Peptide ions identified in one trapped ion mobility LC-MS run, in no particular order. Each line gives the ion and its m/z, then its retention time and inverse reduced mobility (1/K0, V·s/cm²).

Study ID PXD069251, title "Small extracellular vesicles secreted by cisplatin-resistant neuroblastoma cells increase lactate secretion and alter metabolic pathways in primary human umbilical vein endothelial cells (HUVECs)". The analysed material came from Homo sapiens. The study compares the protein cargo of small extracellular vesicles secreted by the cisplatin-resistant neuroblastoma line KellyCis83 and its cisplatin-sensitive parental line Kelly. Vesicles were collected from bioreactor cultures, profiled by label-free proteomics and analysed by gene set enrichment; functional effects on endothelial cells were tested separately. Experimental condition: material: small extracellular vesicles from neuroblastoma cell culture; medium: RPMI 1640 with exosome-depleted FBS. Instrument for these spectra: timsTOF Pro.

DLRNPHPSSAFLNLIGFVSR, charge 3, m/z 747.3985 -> 1/K0 0.921, RT 49.4 min
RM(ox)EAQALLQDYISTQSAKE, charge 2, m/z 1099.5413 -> 1/K0 1.219, RT 33.3 min
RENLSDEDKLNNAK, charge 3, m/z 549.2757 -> 1/K0 0.833, RT 10.1 min
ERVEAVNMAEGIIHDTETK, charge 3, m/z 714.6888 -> 1/K0 0.973, RT 33.8 min
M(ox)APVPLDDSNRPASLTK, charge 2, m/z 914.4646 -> 1/K0 1.083, RT 21.5 min
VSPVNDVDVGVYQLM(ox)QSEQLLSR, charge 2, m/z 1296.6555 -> 1/K0 1.326, RT 49.5 min
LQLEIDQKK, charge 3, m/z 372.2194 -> 1/K0 0.708, RT 17.6 min
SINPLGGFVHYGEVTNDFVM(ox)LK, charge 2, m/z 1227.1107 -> 1/K0 1.311, RT 48.6 min
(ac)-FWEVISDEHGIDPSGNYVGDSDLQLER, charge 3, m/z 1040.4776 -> 1/K0 1.021, RT 54.7 min
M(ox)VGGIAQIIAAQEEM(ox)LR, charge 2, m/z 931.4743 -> 1/K0 1.130, RT 46.4 min
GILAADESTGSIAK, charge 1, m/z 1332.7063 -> 1/K0 1.235, RT 23.9 min
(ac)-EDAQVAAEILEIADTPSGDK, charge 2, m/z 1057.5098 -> 1/K0 1.309, RT 54.2 min
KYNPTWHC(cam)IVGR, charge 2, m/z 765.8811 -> 1/K0 1.004, RT 18.8 min
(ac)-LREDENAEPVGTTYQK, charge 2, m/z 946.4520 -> 1/K0 1.114, RT 19.4 min
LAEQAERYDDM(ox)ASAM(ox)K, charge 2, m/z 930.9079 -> 1/K0 1.148, RT 13.2 min
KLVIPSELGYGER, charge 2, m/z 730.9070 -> 1/K0 1.015, RT 29.3 min
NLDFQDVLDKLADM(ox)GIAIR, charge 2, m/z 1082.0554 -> 1/K0 1.219, RT 56.8 min
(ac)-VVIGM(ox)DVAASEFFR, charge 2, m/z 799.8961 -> 1/K0 1.043, RT 51.3 min
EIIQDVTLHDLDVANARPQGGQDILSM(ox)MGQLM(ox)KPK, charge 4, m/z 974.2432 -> 1/K0 1.151, RT 43.3 min
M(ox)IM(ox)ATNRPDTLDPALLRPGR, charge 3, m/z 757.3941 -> 1/K0 0.981, RT 27.1 min
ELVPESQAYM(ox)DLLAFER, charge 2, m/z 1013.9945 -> 1/K0 1.195, RT 49.6 min
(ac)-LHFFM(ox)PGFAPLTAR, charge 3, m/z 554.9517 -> 1/K0 0.874, RT 49.7 min
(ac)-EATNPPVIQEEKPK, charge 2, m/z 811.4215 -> 1/K0 1.055, RT 18.3 min
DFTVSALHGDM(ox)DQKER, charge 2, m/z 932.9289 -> 1/K0 1.138, RT 19.1 min
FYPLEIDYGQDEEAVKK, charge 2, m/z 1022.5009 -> 1/K0 1.232, RT 35.1 min
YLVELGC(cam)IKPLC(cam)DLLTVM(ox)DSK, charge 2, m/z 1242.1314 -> 1/K0 1.316, RT 52.6 min
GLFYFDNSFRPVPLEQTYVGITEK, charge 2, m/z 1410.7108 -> 1/K0 1.389, RT 51.4 min
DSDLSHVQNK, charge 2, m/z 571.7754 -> 1/K0 0.898, RT 9.5 min
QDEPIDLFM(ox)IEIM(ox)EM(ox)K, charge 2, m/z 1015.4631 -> 1/K0 1.172, RT 48.8 min
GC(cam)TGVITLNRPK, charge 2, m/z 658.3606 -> 1/K0 0.981, RT 16.9 min
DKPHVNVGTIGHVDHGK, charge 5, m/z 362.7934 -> 1/K0 0.753, RT 11.4 min
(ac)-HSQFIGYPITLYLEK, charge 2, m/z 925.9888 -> 1/K0 1.138, RT 50.5 min
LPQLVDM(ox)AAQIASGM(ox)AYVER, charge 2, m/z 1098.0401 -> 1/K0 1.241, RT 44.7 min
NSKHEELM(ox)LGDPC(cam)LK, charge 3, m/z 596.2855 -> 1/K0 0.825, RT 19.3 min
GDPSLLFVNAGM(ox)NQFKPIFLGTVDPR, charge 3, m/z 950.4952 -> 1/K0 1.176, RT 52.2 min
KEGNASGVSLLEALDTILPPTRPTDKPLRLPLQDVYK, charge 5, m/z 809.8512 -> 1/K0 1.025, RT 52.9 min
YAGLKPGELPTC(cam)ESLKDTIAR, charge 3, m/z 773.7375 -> 1/K0 1.004, RT 31.7 min
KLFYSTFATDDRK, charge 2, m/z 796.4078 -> 1/K0 1.050, RT 21.1 min
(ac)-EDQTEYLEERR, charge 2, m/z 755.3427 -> 1/K0 1.005, RT 17.8 min
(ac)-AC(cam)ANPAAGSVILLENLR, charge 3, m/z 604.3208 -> 1/K0 0.953, RT 48.7 min
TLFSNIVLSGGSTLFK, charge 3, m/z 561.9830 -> 1/K0 0.881, RT 53.4 min